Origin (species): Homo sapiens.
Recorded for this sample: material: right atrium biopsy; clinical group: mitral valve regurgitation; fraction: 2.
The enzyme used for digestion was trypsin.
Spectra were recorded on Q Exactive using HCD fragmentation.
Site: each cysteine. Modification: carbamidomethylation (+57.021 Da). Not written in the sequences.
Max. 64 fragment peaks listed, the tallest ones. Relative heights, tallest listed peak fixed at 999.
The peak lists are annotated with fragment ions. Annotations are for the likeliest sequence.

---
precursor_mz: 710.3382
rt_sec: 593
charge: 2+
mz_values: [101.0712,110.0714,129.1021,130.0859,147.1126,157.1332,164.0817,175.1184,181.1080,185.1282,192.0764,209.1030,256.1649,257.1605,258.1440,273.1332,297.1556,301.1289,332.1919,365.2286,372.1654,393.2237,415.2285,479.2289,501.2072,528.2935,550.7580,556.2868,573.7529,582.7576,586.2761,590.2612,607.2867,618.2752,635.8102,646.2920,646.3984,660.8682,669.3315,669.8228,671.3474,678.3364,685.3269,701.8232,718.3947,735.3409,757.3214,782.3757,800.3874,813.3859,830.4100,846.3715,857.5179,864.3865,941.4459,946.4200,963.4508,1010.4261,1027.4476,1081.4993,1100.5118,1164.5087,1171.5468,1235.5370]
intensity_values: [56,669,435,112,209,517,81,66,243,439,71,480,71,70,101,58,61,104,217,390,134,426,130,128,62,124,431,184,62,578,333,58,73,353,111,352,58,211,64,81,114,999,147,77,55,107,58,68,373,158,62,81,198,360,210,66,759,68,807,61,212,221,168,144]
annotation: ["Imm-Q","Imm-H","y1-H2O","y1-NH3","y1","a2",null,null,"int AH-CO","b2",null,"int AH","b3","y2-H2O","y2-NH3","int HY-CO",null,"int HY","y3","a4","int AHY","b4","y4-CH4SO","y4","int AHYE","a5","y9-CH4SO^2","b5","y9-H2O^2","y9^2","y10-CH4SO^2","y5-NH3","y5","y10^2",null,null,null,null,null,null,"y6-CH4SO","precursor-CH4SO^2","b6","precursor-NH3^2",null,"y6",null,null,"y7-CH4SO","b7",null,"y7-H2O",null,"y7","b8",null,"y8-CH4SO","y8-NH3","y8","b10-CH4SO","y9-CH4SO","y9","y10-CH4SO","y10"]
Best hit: AIAHYEQQM[+15.9949]GQK
Estimated probability: 99%
Calculated monoisotopic mass: 1418.6612 Da
Precursor error: +0.4 ppm
Intensity explained: 88%
Measured neutral mass: 1418.662 Da
Residues the ladder does not order: A1-I2, G10-Q11